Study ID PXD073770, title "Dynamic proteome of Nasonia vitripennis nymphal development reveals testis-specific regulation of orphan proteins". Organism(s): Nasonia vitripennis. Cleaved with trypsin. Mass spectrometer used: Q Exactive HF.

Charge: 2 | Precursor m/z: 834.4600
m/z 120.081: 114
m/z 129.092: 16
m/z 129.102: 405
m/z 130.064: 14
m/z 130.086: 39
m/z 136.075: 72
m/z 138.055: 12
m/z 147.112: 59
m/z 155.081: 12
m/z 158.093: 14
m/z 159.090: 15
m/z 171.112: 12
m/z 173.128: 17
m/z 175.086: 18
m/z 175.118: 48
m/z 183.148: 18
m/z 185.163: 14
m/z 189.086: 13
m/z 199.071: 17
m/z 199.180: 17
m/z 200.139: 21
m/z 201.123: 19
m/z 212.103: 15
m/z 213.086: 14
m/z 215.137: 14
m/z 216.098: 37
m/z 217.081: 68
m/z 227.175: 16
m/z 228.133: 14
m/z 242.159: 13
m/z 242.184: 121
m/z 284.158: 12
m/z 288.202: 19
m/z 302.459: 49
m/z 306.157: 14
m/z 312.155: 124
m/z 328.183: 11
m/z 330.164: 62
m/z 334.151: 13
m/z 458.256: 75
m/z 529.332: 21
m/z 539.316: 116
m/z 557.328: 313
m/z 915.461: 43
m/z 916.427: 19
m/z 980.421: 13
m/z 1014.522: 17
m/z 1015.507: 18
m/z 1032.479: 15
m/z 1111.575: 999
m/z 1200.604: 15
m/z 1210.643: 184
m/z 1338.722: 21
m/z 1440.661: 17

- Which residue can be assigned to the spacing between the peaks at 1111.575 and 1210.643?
  The spacing of 99.068 matches valine (V), whose residue mass is 99.068.

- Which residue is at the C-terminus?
  Arginine [R].

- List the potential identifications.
  DTLKVPVSFTYELR [high]

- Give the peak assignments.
  - F immonium, 120.08
- Y immonium, 136.08
- y1-NH3, 158.09
- y1, 175.12
- a2, 189.09
- b2-H2O, 199.07
- int. TL, 215.14
- b2, 217.08
- int. LK, 242.18
- int. PVS, 284.16
- y2, 288.20
- b3-H2O, 312.16
- b3, 330.16
- b4, 458.26
- a5, 529.33
- b5-H2O, 539.32
- b5, 557.33
- y7, 915.46
- y8, 1014.52
- y9, 1111.58
- y10, 1210.64

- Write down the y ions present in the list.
  y1, y2, y7, y8, y9 and y10.

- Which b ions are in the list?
  b2, b3, b4 and b5.

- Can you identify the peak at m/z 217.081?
  You are looking at b2 at m/z 217.081, which corresponds to the first 2 residues (DT), charge 1+.